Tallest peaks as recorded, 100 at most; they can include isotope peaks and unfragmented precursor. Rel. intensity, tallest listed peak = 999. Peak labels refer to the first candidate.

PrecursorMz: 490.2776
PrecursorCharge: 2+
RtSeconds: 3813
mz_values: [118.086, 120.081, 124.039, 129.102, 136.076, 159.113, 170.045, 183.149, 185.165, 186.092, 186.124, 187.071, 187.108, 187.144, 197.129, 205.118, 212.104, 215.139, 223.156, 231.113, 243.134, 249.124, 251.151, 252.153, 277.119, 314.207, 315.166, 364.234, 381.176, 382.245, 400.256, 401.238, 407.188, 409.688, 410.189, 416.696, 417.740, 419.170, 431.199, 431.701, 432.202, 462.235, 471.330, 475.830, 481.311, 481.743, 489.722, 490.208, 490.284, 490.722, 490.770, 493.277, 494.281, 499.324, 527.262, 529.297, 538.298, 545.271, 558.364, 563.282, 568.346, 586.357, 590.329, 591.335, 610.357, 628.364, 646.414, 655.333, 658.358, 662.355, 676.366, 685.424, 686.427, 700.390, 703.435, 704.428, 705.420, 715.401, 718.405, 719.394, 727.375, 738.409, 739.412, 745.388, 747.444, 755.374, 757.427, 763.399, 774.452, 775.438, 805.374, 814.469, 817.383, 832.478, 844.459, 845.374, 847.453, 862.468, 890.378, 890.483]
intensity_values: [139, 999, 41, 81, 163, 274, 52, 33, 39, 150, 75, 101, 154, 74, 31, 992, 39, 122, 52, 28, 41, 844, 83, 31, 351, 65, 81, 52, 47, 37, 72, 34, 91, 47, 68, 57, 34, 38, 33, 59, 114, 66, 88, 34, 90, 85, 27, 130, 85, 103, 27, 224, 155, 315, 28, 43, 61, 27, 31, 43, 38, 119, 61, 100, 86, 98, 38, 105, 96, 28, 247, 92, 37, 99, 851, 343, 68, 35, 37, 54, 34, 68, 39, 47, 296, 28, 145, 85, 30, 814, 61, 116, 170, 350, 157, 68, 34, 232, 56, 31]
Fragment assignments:
y(1) +V	118.086
y(2) +S	205.118
y(6)	646.414
y(7) +G	703.435
y(8) +E	832.478
b(2) +FE	277.119
b(4) +GK	462.235
b(5) +T	563.282
b(6) +L	676.366
b(7) +V	775.438
b(8) +S	862.468
y(2)-H2O	187.108
y(7)-H2O	685.424
y(8)-H2O	814.469
b(5)-H2O	545.271
b(6)-H2O	658.358
b(7)-H2O	757.427
b(8)-H2O	844.459
a(2)	249.124
a(7)	747.444
internal GK	186.124
internal EG	187.071
internal TL-CO	187.144
internal TL-H2O	197.129
internal TL	215.139
internal TLV	314.207
internal EGK	315.166
internal GKTL	400.256
internal TLVS	401.238
immonium F	120.081
y(7)-H2O iso1	686.427
Candidate: FEGKTLVSV
Certainty: 0.99
Modifications: none; Calculated mass: 978.5386 Da; Precursor error: +2.1 ppm; Matched intensity: 59%; Cleavages seen: 8 of 8; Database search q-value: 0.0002; Observed mass: 978.541 Da; Order not shown by the fragments: none

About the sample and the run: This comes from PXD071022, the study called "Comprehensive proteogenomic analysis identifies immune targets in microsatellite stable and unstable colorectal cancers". Source organism: Homo sapiens. Frozen tumour tissue was homogenised and lysed in CHAPS. MHC I complexes were immunoprecipitated with W6/32, eluted with acid and peptides desalted on C18 stage tips. Runs used a nanoLC Aurora 25 cm C18 column with a 106 min gradient on an Orbitrap Ascend in DDA mode. Conditions of this sample: material: primary tumor tissue (large intestine); clinical group: mucinous adenocarcinoma; extract: HLA class I peptides (W6/32 immunoprecipitation). The samples were not digested with a protease. Acquisition instrument: Orbitrap Ascend.